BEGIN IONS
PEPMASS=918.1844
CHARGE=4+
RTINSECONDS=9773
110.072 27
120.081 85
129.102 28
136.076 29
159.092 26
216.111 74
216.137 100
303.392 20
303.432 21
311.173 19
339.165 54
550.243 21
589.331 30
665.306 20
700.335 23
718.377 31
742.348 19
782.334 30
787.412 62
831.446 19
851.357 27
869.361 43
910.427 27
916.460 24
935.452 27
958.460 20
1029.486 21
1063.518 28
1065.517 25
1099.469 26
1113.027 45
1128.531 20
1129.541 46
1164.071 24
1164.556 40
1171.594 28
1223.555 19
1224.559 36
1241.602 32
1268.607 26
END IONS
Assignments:
216.137	y4++
589.331	y6
718.377	y7
831.446	y8
1171.594	y11
1113.027	y20++
742.348	y20+++
1241.602	y23++
782.334	b7
869.361	b8
129.102	y1-H2O
916.460	y17-NH3++
1268.607	y24-NH3++
851.357	b8-H2O
1099.469	b10-H2O
550.243	b10-H2O++
110.072	immonium H
120.081	immonium F
159.092	immonium W
Best match: AEHDSELSFTAGTVFDNVHPSQEPGWLEGTLNGK
Estimated confidence: probable, 90%
Calculated monoisotopic mass: 3668.7019 Da; Precursor error: +1.8 ppm; Backbone bonds with an ion: 9 of 33; Source protein: Rho GTPase-activating protein 26 (ARHGAP26, Q9UNA1); Protein positions: 769-802; Protein's organism: Homo sapiens; Neutral mass: 3668.708 Da; Residues whose order the peaks leave open: A1-L7, F9-A11, G12-V14, F15-E23, P24-W26, G29-T30, L31-K34
Probable co-eluting peptide: AYHEQLSVAEITNAC[Carbamidomethyl]FEPANQMVK/3 at m/z 917.44, with y7 787.412, y9 1063.518, b10 1128.531, y10 1223.555

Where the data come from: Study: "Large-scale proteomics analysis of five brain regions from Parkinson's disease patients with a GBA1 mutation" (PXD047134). The material is from Homo sapiens. Recorded for this sample: material: brain tissue; clinical group: idiopathic Parkinson's disease. The sample was digested using trypsin. How were the spectra acquired? On Q Exactive HF, using HCD.